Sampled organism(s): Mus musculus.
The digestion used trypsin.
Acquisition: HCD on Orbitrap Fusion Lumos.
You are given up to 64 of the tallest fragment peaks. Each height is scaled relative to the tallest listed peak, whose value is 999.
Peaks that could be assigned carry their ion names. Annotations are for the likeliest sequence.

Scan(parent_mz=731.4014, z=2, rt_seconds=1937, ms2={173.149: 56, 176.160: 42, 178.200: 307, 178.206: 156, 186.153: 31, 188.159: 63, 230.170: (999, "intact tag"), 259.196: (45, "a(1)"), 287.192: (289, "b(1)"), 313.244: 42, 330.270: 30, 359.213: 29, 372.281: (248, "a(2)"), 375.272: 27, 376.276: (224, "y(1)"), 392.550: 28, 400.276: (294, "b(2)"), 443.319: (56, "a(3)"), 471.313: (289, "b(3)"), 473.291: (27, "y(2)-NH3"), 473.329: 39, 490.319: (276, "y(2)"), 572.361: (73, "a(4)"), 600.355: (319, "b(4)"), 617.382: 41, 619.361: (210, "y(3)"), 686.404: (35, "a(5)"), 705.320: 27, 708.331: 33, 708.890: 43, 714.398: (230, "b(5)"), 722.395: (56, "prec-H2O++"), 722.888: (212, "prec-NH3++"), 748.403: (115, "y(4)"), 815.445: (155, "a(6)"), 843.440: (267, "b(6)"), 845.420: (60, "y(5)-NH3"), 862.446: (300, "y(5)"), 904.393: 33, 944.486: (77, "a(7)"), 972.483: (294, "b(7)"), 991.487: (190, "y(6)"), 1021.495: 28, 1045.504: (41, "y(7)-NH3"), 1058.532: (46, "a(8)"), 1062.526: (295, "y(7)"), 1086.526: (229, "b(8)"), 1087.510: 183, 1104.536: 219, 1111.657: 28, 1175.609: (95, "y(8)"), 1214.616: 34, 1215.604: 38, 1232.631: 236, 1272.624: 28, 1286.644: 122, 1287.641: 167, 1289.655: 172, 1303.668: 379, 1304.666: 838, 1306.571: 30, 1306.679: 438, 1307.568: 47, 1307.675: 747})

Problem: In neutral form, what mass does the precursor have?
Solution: The calculation (m/z − 1.00728) × 2 returns 1460.788 Da.

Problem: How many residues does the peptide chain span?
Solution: 9 amino acid residues.

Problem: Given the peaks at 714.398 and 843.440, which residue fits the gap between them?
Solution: The gap comes to 129.042. The residue that fits is glutamate (E), residue mass 129.043.

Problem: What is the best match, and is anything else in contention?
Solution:
1. [TMT6plex]-GLAENEENK[TMT6plex], 99%

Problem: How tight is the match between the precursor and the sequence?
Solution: Compared with the calculated m/z (731.4011), the error amounts to +0.4 ppm.

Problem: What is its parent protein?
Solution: Membralin (Tmem259, Q8CIV2), residues 263 to 271.

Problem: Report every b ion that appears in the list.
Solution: b1, b2, b3, b4, b5, b6, b7 and b8.

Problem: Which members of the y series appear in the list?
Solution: y1, y2, y3, y4, y5, y6, y7 and y8.